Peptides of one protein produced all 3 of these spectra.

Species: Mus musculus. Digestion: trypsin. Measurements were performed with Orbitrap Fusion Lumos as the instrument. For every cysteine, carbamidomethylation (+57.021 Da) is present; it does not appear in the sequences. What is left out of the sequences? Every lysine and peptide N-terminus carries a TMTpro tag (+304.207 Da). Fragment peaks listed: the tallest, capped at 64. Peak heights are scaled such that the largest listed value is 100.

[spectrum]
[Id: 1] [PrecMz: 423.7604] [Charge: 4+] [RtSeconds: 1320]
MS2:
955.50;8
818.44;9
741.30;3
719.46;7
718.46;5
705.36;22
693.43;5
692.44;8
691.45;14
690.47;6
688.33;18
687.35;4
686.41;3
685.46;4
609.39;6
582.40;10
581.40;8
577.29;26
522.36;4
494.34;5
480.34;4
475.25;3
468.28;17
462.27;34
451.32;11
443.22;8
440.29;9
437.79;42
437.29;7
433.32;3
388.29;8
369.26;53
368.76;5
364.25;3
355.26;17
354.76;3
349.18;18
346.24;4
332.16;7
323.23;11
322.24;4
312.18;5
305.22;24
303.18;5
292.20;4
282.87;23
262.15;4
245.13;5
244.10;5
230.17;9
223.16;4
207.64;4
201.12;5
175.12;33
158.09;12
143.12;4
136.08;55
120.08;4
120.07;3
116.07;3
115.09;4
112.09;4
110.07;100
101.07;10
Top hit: KHLQDLSSR (99%)
Marked peaks: 175.12: y(1), 262.15: y(2), 349.18: y(3), 462.27: y(4), 577.29: y(5), 705.36: y(6), 818.44: y(7), 955.50: y(8), 369.26: b(1)++, 437.79: b(2)++, 292.20: b(2)+++, 494.34: b(3)++, 158.09: y(1)-NH3, 245.13: y(2)-NH3, 332.16: y(3)-NH3, 687.35: y(6)-H2O, 688.33: y(6)-NH3, 201.12: int LS, 101.07: Q immonium, 110.07: H immonium, 112.09: R-NH3 immonium, 305.22: intact tag

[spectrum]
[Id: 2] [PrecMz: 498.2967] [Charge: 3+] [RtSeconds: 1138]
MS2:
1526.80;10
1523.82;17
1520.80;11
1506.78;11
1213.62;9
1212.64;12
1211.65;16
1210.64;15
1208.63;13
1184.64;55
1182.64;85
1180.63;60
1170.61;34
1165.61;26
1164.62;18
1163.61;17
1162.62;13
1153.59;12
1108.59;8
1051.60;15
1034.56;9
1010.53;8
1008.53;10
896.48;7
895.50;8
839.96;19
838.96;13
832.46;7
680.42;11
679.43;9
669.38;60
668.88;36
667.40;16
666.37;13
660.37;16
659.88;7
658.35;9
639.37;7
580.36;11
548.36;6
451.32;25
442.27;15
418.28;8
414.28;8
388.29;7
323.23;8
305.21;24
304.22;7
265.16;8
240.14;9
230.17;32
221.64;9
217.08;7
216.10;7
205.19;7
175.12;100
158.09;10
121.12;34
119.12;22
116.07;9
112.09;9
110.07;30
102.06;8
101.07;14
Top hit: HSELKDR (85%)
Marked peaks: 175.12: y(1), 418.28: y(4)++, 1051.60: y(6), 442.27: b(1), 221.64: b(1)++, 265.16: b(2)++, 658.35: b(3), 659.88: b(6)++, 158.09: y(1)-NH3, 414.28: a(1), 102.06: E immonium, 110.07: H immonium, 112.09: R-NH3 immonium, 305.21: intact tag

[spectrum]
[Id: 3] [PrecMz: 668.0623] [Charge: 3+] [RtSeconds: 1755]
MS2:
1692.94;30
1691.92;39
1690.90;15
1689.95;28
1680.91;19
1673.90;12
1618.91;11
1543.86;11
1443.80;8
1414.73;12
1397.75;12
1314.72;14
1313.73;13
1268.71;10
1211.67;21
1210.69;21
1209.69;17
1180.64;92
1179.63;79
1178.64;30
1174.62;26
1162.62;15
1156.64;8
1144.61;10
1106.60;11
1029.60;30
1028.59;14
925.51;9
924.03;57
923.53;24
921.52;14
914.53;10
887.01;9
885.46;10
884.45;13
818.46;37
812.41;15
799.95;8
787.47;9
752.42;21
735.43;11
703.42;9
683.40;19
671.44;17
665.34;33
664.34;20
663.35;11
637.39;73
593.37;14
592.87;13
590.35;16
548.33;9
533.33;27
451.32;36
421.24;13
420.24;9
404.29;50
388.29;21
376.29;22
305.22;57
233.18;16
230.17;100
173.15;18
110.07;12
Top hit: VEGLDKDGEK (99%)
Marked peaks: 451.32: y(1), 637.39: y(3), 752.42: y(4), 592.87: y(5)++, 735.43: y(8)++, 799.95: y(9)++, 404.29: b(1), 533.33: b(2), 590.35: b(3), 703.42: b(4), 818.46: b(5), 683.40: b(7)++, 376.29: a(1), 305.22: intact tag, 593.37: y(5)++ 13C

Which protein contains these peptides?
Alpha-2-macroglobulin receptor-associated protein (Lrpap1, P55302).

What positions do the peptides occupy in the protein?
VEGLDKDGEK (101-110), HSELKDR (224-230), KHLQDLSSR (343-351).

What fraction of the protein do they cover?
Sequence coverage is 7% (26 of 360 residues).